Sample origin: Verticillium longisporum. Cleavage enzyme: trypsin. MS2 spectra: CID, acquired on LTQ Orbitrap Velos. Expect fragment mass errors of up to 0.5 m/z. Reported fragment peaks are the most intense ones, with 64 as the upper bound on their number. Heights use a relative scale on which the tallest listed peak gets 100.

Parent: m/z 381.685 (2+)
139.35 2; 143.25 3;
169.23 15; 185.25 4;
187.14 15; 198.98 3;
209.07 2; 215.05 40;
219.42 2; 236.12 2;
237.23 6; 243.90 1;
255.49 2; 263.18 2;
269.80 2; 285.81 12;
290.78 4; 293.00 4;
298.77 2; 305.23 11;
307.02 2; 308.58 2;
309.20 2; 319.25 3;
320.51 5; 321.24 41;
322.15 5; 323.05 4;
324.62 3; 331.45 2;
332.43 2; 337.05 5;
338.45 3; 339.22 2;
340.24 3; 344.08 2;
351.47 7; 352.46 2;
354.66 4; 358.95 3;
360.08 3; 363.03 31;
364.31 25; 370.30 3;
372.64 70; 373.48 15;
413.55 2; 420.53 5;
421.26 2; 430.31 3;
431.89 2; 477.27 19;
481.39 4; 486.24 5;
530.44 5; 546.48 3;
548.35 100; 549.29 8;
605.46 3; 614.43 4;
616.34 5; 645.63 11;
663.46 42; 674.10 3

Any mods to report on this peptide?
Negative.

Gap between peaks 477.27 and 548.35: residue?
They sit 71.08 apart, and that matches alanine (A) (residue mass 71.04).

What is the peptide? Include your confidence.
VDAGDGTK
Certainty: 99%

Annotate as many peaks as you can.
a2 at 187.14, b2 at 215.05, y3 at 305.23, precursor-H2O++ at 372.64, y5 at 477.27, y6 at 548.35, y6 isotope at 549.29, b7 at 616.34, y7 at 663.46